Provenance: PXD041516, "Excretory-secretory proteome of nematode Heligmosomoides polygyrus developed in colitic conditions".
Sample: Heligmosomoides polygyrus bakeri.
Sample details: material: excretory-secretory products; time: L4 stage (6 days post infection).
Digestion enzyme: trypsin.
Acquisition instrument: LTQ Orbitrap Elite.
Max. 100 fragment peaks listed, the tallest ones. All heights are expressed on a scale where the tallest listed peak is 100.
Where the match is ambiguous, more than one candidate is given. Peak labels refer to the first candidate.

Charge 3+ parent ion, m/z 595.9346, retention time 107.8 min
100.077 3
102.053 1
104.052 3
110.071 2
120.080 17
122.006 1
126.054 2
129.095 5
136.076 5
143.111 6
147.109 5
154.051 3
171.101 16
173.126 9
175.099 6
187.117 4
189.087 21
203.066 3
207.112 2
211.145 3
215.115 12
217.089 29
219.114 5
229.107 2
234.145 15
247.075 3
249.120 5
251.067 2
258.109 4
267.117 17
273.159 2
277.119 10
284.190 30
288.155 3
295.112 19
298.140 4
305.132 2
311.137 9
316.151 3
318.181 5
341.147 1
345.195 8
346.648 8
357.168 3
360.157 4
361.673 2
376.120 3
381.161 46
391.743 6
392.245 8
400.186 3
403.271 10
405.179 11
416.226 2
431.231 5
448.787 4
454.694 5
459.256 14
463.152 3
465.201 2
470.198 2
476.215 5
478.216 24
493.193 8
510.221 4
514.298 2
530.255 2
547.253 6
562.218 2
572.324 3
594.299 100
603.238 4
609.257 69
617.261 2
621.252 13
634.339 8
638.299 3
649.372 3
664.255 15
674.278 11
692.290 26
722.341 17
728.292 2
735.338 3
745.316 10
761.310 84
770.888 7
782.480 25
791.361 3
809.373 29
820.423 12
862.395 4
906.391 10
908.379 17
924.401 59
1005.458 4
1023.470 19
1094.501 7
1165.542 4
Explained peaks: 234.145 y2 | 478.216 y4 | 609.257 y5 | 305.132 y5++ | 722.341 y6 | 361.673 y6++ | 809.373 y7 | 924.401 y8 | 1023.470 y9 | 1094.501 y10 | 1165.542 y11 | 493.193 b4 | 621.252 b5 | 692.290 b6 | 862.395 b8 | 791.361 y7-H2O | 906.391 y8-H2O | 1005.458 y9-H2O | 638.299 y12-H2O++ | 603.238 b5-H2O | 674.278 b6-H2O | 745.316 b7-H2O | 189.087 a2 | 465.201 a4 | 298.140 internal-DSI-H2O | 316.151 internal-DSI | 360.157 internal-IMD | 376.120 internal-MDE | 400.186 internal-EQAA | 405.179 internal-FEQ | 463.152 internal-MDES | 476.215 internal-FEQA | 104.052 imm. M | 120.080 imm. F
ID: SEFEQAAVDSIMDESK
Reliability: very strong, 99%
Other possibilities: -
Monoisotopic mass: 1784.7775 Da; Error: +2.5 ppm; Intensity explained: 39%; Cleavages seen: 10 of 15; Protein match: GST N-terminal domain-containing protein (HPBE_LOCUS19798, A0A183GCB3); Taxon: Heligmosomoides polygyrus; Neutral mass: 1784.782 Da